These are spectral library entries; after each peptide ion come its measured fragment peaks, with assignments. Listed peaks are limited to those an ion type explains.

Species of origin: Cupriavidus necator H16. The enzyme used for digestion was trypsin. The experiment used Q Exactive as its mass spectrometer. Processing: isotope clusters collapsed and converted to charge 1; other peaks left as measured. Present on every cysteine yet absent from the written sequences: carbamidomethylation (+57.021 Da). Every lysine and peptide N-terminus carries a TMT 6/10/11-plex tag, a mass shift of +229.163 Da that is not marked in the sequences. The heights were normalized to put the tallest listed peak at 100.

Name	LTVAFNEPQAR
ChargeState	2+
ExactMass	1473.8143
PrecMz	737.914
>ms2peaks
102.0560 <5> [imm(E)]
112.0880 <7> [imm(R-NH3)]
120.0817 <8> [imm(F)]
158.0935 <9> [y(1)-NH3]
175.1201 <43> [y(1)]
226.1200 <13> [int PQ]
230.1716 <100> [cleaved tag]
246.1575 <4> [y(2)]
297.1569 <6> [int PQA]
315.2614 <22> [a(1)]
343.2564 <29> [b(1)]
444.3042 <20> [b(2)]
454.2427 <18> [y(4)-NH3]
471.2699 <42> [y(4)]
515.3778 <5> [a(3)]
543.3729 <15> [b(3)]
600.3088 <3> [y(5)]
614.4098 <20> [b(4)]
714.3538 <5> [y(6)]
761.4786 <11> [b(5)]
861.4254 <7> [y(7)]
875.5201 <13> [b(6)]
932.4615 <15> [y(8)]
976.5676 <5> [a(7)]
1004.5644 <20> [b(7)]
1031.5293 <10> [y(9)]
1132.5780 <22> [y(10)]
Match confidence: confident, 99%

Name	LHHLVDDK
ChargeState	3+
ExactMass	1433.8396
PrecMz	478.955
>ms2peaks
110.0723 <100> [imm(H)]
223.1564 <5> [int HL-CO]
230.1714 <46> [cleaved tag]
246.1576 <2> [y(2)++]
251.1516 <4> [int HL]
315.2609 <9> [a(1)]
365.7335 <3> [b(4)++]
376.2773 <27> [y(1)]
452.3199 <9> [a(2)]
473.2961 <2> [y(2)-H2O]
491.3044 <12> [y(2)]
589.3804 <23> [a(3)]
606.3312 <17> [y(3)]
617.3749 <36> [b(3)]
705.3995 <16> [y(4)]
818.4832 <6> [y(5)]
Match confidence: fairly confident, 95%

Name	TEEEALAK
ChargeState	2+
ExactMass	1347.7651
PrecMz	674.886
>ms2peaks
102.0557 <4> [imm(E)]
230.1713 <100> [cleaved tag]
303.2246 <4> [a(1)]
331.2192 <7> [b(1)]
376.2770 <32> [y(1)]
447.3142 <14> [y(2)]
460.2618 <6> [b(2)]
589.3038 <6> [b(3)]
631.4386 <7> [y(4)]
718.3464 <8> [b(4)]
760.4797 <11> [y(5)]
789.3839 <12> [b(5)]
889.5231 <4> [y(6)]
902.4654 <10> [b(6)]
973.5068 <8> [b(7)]
1018.5636 <6> [y(7)]
Match confidence: fairly confident, 90%

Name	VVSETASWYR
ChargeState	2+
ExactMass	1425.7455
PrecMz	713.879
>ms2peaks
102.0561 <4> [imm(E)]
112.0880 <7> [imm(R-NH3)]
136.0766 <17> [imm(Y)]
157.1095 <2> [y(1)-H2O]
158.0934 <9> [y(1)-NH3]
159.0928 <19> [imm(W)]
175.1202 <38> [y(1)]
230.1718 <55> [cleaved tag]
301.2455 <16> [a(1)]
321.1572 <9> [y(2)-NH3]
329.2408 <22> [b(1)]
338.1844 <2> [y(2)]
428.3087 <7> [b(2)]
507.2378 <2> [y(3)-NH3]
515.3405 <3> [b(3)]
644.3840 <6> [b(4)]
704.8737 <3> [p-H2O++]
745.4367 <5> [b(5)]
783.3792 <6> [y(6)]
816.4686 <7> [b(6)]
885.4919 <5> [b(7)-H2O]
903.5005 <11> [b(7)]
912.4209 <2> [y(7)]
999.4555 <10> [y(8)]
1098.5248 <17> [y(9)]
1426.7548 <100> [p]
Match confidence: confident, 99%